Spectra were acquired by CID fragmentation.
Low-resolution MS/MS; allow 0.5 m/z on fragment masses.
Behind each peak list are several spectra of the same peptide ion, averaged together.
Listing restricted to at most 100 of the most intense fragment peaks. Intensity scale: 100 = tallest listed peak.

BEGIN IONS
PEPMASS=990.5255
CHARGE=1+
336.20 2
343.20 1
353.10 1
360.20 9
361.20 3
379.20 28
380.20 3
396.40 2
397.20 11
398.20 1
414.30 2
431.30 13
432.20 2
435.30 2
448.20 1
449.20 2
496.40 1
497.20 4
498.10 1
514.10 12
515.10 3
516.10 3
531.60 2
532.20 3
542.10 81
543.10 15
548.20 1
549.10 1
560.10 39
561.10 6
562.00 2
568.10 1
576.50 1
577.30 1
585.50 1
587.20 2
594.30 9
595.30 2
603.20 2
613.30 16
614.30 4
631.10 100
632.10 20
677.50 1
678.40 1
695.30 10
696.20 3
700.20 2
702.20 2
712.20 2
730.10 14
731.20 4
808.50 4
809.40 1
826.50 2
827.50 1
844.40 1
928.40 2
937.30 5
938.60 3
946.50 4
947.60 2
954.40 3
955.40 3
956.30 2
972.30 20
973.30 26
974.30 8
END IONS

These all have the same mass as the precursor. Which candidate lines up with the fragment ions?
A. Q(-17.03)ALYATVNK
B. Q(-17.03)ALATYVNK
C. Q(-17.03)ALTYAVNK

Q(-17.03)ALTYAVNK, option C. The counts of b and y ions that match are 7 for A, 6 for B and 10 for C.

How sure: 99%
Peaks accounted for: 360.20 [y3] | 379.20 [b4-H2O] | 380.20 [b4-H2O M+1] | 397.20 [b4] | 398.20 [b4 M+1] | 431.30 [y4] | 432.20 [y4 M+1] | 542.10 [b5-H2O] | 543.10 [b5-H2O M+1] | 560.10 [b5] | 561.10 [b5 M+1] | 594.30 [y5] | 595.30 [y5 M+1] | 613.30 [b6-H2O] | 614.30 [b6-H2O M+1] | 631.10 [b6] | 632.10 [b6 M+1] | 695.30 [y6] | 696.20 [y6 M+1]